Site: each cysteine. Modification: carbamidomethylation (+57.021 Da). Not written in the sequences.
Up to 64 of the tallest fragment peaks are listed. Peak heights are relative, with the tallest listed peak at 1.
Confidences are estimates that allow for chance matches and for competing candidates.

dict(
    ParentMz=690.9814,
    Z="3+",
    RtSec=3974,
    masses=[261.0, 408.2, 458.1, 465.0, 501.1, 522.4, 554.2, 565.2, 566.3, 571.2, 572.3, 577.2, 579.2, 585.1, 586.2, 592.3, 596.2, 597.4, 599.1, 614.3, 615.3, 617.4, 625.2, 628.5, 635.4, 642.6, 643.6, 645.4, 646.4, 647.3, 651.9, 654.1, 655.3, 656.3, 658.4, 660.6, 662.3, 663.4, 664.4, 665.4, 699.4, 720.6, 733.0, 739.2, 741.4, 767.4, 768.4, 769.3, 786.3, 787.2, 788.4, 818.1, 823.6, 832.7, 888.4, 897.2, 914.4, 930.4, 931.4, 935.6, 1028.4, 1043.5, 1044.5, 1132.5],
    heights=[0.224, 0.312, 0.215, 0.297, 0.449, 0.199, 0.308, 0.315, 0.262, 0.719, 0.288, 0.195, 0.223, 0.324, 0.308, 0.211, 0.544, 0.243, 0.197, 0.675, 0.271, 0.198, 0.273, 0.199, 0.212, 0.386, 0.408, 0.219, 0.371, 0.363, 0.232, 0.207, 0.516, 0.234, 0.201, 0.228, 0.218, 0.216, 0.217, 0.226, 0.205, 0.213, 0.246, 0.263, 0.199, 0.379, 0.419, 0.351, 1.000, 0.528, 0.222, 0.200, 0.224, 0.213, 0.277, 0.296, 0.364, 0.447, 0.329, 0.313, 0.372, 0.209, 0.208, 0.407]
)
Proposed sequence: [Acetyl]-ELTDISTQLNQSQYM[Oxidation]NQ
Confidence in the match: 85%
Competing matches: none found
Modified residues: acetylation on the N-terminus and oxidation on M15 | Chemical formula: C85H135N23O35S | Theoretical neutral mass: 2069.9212 Da | Error: +0.6 ppm | Share of listed intensity explained: 39% | Cleavages seen: 10 of 16 | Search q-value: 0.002 | Source protein: RNA helicase (TCDM_04204, V5B1V6) | Protein positions: 420-436 | Taxon: Trypanosoma cruzi | Residues whose order the peaks leave open: E1-D4, S6-Q8, N16-Q17
Interpreted peaks: y2 = 261.0, y3 = 408.2, b4 = 501.1, b9^2+ = 522.4, y4 = 571.2, y4 M+1 = 572.3, b10^2+ = 579.2, b5 = 614.3, b5 M+1 = 615.3, b11^2+ = 643.6, y5 = 699.4, y6 = 786.3, y6 M+1 = 787.2, b14-H2O^2+ = 823.6, b14^2+ = 832.7, y7 = 914.4, b8 = 930.4, b8 M+1 = 931.4, y8 = 1028.4, b9 = 1043.5

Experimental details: Derived from Trypanosoma cruzi Dm28c. Sample details: strain: Dm28c; treatment: pull-down bait TcSub2. Proteins were digested with trypsin. MS used: LTQ Orbitrap XL ETD. MS2 resolution: low (0.5 m/z tolerance).